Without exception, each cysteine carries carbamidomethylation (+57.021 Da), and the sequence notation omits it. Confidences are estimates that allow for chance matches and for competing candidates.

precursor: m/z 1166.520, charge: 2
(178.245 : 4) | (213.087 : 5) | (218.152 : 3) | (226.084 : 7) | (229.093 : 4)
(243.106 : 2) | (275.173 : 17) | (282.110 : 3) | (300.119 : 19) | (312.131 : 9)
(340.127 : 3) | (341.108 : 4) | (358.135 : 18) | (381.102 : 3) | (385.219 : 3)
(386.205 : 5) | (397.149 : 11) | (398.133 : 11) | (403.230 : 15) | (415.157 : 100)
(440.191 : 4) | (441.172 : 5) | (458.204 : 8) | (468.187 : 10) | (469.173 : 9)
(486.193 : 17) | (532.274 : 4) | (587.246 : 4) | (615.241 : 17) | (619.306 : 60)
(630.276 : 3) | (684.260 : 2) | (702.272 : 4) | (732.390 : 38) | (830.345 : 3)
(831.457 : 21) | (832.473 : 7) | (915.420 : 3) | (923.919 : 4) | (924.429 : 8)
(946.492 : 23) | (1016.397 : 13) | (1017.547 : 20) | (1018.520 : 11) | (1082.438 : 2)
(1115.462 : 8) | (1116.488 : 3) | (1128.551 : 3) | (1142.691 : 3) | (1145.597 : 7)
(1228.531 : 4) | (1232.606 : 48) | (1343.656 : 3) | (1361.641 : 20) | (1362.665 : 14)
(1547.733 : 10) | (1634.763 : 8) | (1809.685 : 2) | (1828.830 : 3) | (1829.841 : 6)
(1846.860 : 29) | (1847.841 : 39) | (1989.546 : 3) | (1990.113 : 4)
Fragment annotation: {"213.087": "int. PD", "218.152": "y2", "226.084": "b2-H2O", "229.093": "int. NN", "275.173": "y3", "282.110": "int. PDS-H2O", "300.119": "int. PDS", "340.127": "b3-H2O", "341.108": "b3-NH3", "358.135": "b3", "385.219": "y4-H2O", "386.205": "y4-NH3", "397.149": "b4-H2O", "398.133": "b4-NH3", "403.230": "y4", "415.157": "b4", "468.187": "b5-H2O", "469.173": "b5-NH3", "486.193": "b5", "532.274": "y5", "615.241": "int. PDSWE", "619.306": "y6", "702.272": "int. PDSWES", "732.390": "y7", "831.457": "y8", "915.420": "y17-NH3^2", "923.919": "y17^2", "924.429": "y17^2 13C", "946.492": "y9", "1128.551": "y11-NH3", "1145.597": "y11", "1232.606": "y12", "1343.656": "y13-H2O", "1361.641": "y13", "1547.733": "y14", "1634.763": "y15", "1828.830": "y17-H2O", "1829.841": "y17-NH3", "1846.860": "y17"}
Ranking:
- (+42.01)-SNNGAPDSWESQADVISEQGAK (99%)
Modifications: acetylation on the N-terminus
Formula: C96H146N28O40
Matched intensity: 76%
Bond coverage: 16 of 21
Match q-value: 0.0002
Order taken from the database: S1-N3, P6-D7, Q12-A13, A21-K22

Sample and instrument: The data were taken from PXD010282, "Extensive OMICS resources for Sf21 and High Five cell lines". Species listed for the study: Spodoptera frugiperda and Trichoplusia ni. Proteolysis: trypsin. Fragment m/z values are singly charged equivalents where a charge could be assigned, and as recorded otherwise.